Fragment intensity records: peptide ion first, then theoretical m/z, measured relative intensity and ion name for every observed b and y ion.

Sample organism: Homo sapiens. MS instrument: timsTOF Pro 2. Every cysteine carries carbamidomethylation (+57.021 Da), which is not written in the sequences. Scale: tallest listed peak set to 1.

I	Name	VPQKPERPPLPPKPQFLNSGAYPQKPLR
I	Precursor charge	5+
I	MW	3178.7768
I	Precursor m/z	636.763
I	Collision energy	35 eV
       M/Z   Relative        ion
--------------------------------
   369.735       0.48      y6 2+
   385.256       0.28         y3
   453.282       0.10         b4
   513.351       0.41         y4
   515.296       0.63      y9 2+
   558.812       0.42     y10 2+
   571.838       0.32     b10 2+
   615.833       0.39     y11 2+
   641.409       0.45         y5
   679.377       0.24         b6
   738.462       1.00         y6
   858.465       0.22     y15 2+
   901.525       0.35         y7
   932.531       0.40         b8
  1019.565       0.38     y18 2+
  1029.584       0.03         y9
  1032.591       0.03     b18 2+
  1116.616       0.32        y10
  1140.137       0.37     b21 2+
  1239.721       0.03        b11

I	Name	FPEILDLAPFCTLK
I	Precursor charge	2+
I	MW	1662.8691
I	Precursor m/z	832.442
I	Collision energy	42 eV
       M/Z   Relative        ion
--------------------------------
   245.128       0.44         b2
   361.245       0.07         y3
   374.171       0.97         b3
   487.255       0.50         b4
   521.275       0.68         y4
   600.339       0.15         b5
   668.344       0.35         y5
   715.366       0.28         b6
   765.396       1.00         y6
   828.450       0.43         b7
   836.433       0.83         y7
   899.487       0.21         b8
   949.518       0.05         y8
   996.540       0.15         b9
  1064.545       0.23         y9
  1177.629       0.21        y10
  1290.713       0.29        y11
  1419.755       0.21        y12

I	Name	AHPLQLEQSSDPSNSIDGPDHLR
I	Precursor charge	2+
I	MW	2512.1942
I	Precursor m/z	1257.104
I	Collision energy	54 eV
       M/Z   Relative        ion
--------------------------------
   547.299       0.34         b5
   660.383       0.94         b6
   694.363       0.65         y6
   789.425       0.67         b7
   809.390       1.00         y7
   917.484       0.63         b8
  1307.634       0.32        y12
  1596.725       0.35        y15

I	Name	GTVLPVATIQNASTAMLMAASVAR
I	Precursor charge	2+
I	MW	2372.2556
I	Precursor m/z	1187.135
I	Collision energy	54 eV
       M/Z   Relative        ion
--------------------------------
   258.145       0.71         b3
   371.229       0.87         b4
   468.282       0.34         b5
   503.294       0.29         y5
   567.350       0.43         b6
   574.331       0.56         y6
   638.387       0.21         b7
   705.371       0.87         y7
   739.435       1.00         b8
   980.578       0.29        b10
  1020.533       0.40        y10
  1121.581       0.88        y11
  1165.658       0.47        b12
  1521.751       0.63        y15

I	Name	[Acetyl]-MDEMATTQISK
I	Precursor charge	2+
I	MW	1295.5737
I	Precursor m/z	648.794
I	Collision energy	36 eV
       M/Z   Relative        ion
--------------------------------
   289.085       0.73         b2
   347.229       0.57         y3
   418.128       1.00         b3
   475.287       0.79         y4
   549.168       0.89         b4
   576.335       0.48         y5
   677.383       0.30         y6
   748.420       0.67         y7
   879.460       0.36         y8
  1008.503       0.41         y9

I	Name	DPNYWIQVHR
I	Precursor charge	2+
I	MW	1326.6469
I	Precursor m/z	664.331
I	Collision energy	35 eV
       M/Z   Relative        ion
--------------------------------
   327.130       0.88         b3
   490.193       1.00         b4
   539.305       0.53         y4
   652.389       0.34         y5
   676.273       0.38         b5
   838.468       0.46         y6
  1001.532       0.64         y7
  1115.574       0.60         y8

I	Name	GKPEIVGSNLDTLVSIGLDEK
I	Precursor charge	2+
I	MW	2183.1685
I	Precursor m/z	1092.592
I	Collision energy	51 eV
       M/Z   Relative        ion
--------------------------------
   391.182       1.00         y3
   525.303       0.59         b5
   561.288       0.50         y5
   624.372       0.43         b6
   674.372       0.24         y6
   761.404       0.70         y7
   860.472       0.79         y8
   882.468       0.46         b9
   973.556       0.32         y9
   995.552       0.43        b10
  1189.631       0.18        y11

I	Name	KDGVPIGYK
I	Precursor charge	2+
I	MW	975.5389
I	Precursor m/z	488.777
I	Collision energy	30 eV
       M/Z   Relative        ion
--------------------------------
   310.176       0.62         y2
   367.198       0.60         y3
   400.219       0.32         b4
   480.282       0.45         y4
   577.334       1.00         y5
   667.377       0.45         b7
   676.403       0.45         y6
   733.424       0.48         y7
   848.451       0.92         y8

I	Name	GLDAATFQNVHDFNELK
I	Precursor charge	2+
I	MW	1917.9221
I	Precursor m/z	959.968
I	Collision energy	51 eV
       M/Z   Relative        ion
--------------------------------
   286.140       0.85         b3
   357.177       1.00         b4
   389.239       0.60         y3
   529.262       0.28         b6
   650.351       0.46         y5
   765.378       0.58         y6
   804.389       0.89         b8
   902.437       0.56         y7
  1001.505       0.78         y8
  1017.500       0.48        b10
  1390.675       0.40        y11

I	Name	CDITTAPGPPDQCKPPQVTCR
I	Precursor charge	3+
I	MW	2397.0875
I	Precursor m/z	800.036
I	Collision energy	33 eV
       M/Z   Relative        ion
--------------------------------
   276.065       0.25         b2
   389.149       0.38         b3
   490.197       0.26         b4
   591.244       0.11         b5
   662.281       0.32         b6
   759.334       0.09         b7
   791.877       0.29     y13 2+
   816.356       0.26         b8
   857.430       0.20         y7
   868.914       1.00     y15 2+
   904.433       0.37     y16 2+
   954.956       0.23     y17 2+
  1005.480       0.35     y18 2+

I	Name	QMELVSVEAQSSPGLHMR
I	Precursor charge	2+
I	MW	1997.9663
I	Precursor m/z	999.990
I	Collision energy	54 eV
       M/Z   Relative        ion
--------------------------------
   502.233       1.00         b4
   688.333       0.82         b6
   710.377       0.58         y6
   884.441       0.49         y8
  1212.579       0.23        y11